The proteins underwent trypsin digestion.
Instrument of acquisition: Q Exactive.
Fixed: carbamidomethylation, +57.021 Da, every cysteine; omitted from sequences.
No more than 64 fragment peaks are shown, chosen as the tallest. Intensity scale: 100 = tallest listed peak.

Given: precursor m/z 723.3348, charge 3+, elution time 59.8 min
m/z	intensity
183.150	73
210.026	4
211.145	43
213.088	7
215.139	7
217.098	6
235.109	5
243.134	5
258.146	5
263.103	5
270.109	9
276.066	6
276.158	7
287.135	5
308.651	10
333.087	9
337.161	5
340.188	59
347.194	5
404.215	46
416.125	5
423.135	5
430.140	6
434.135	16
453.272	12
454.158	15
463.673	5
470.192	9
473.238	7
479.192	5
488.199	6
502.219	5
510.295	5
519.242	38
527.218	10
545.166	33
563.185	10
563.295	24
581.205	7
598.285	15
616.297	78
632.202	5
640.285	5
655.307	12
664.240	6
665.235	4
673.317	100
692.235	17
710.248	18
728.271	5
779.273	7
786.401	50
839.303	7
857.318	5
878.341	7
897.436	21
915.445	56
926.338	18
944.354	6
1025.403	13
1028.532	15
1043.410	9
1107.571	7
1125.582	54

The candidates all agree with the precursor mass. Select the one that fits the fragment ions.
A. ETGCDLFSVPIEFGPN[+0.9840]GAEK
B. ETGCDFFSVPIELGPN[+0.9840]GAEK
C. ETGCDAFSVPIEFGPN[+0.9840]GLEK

Result: B, ETGCDFFSVPIELGPN[+0.9840]GAEK. Tally of matched b and y ions: 9 for A, 17 for B and 2 for C.

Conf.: 0.99
Fragment ions: 183.150 [PI-28 internal], 211.145 [PI internal], 213.088 [b2-18], 215.139 [IE-28 internal], 217.098 [FS-18 internal], 235.109 [FS internal], 243.134 [IE internal], 258.146 [y2-18], 263.103 [DF internal], 270.109 [b3-18], 276.066 [CD internal], 276.158 [y2], 308.651 [y6(2+)], 333.087 [GCD internal], 337.161 [y7(2+)], 340.188 [PIE internal], 347.194 [y3], 404.215 [y4], 423.135 [CDF internal], 430.140 [b4-18], 434.135 [TGCD internal], 453.272 [PIEL internal], 470.192 [PN[+0.9840]GAE internal], 502.219 [y5-17], 510.295 [PIELG internal], 519.242 [y5], 545.166 [b5-18], 563.295 [y11(2+)], 598.285 [y6-18], 616.297 [y6], 655.307 [y7-18], 673.317 [y7], 692.235 [b6-18], 710.248 [b6], 786.401 [y8], 839.303 [b7-18], 857.318 [b7], 897.436 [y9-18], 915.445 [y9], 926.338 [b8-18], 944.354 [b8], 1025.403 [b9-18], 1028.532 [y10], 1043.410 [b9], 1107.571 [y11-18], 1125.582 [y11]